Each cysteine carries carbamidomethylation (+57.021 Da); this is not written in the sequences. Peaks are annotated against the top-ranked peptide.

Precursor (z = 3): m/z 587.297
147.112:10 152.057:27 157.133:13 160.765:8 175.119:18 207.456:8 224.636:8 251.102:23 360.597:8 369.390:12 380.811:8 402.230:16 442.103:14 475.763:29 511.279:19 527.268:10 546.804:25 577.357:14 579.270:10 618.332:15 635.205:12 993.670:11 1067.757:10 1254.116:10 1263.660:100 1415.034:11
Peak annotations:
577.357  b5
402.230  b7^2 +PE
475.763  b8^2 +F
511.279  b9^2 +A
546.804  b10^2 +A
1263.660  b12 +GN
Suggested sequence: RVLAHPEFAAGNVYTD, probability 90%
PTMs: none
Elemental formula: C79H118N22O24
Share of listed intensity explained: 45%
Cleavages seen: 6 of 15
From protein: Methylcrotonoyl-CoA carboxylase subunit alpha, mitochondrial (mccc-1, O45430)
Location: 440-455
Observed mass: 1758.869 Da
Order not shown by the fragments: R1-H5, P6-E7, G11-N12, V13-D16

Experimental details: Species sampled: Caenorhabditis elegans. Proteins were digested with trypsin. Which instrument? Q Exactive. Charge deconvolution was applied to those fragments whose charge was readable.